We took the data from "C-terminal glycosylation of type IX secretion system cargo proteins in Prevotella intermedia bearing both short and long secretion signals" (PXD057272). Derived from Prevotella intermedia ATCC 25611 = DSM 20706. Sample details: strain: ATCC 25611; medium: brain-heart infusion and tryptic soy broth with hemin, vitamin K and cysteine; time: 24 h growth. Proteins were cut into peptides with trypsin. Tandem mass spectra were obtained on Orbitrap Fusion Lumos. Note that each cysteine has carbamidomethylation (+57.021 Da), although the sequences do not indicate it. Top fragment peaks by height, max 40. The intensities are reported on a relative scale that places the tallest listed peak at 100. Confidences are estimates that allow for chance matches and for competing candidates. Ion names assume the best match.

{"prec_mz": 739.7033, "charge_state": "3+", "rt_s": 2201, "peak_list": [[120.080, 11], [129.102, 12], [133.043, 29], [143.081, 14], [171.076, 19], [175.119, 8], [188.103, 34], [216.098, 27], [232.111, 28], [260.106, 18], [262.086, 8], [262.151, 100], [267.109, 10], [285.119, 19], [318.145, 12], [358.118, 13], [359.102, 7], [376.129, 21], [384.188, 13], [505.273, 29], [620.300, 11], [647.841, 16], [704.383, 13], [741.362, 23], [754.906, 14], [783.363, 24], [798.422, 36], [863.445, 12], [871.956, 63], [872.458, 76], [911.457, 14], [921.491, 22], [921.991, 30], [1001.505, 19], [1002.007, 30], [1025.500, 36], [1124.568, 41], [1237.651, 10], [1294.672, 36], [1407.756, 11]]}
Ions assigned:
175.12  y1
262.15  y2
505.27  y4
620.30  y5
783.36  y6
911.46  y7
1025.50  y8
1124.57  y9
1237.65  y10
1294.67  y11
647.84  y11++
1407.76  y12
704.38  y12++
754.91  y13++
798.42  y14++
871.96  y15++
921.49  y16++
1001.51  y17++
216.10  b2
376.13  b3
863.45  y15-NH3++
358.12  b3-H2O
359.10  b3-NH3
188.10  a2
232.11  int. CV-CO
260.11  int. CV
262.09  int. TC
120.08  imm F
133.04  imm C(cam)
872.46  y15++ M+1
921.99  y16++ M+1
1002.01  y17++ M+1
Top candidate: NTCVFSTLGIVNKYDKDSR
Reliability: confident, 99%
Not ruled out: -
Monoisotopic mass: 2216.0896 Da | Explained intensity: 87% | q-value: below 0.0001 | Order not shown by the fragments: N1-T2, K16-D17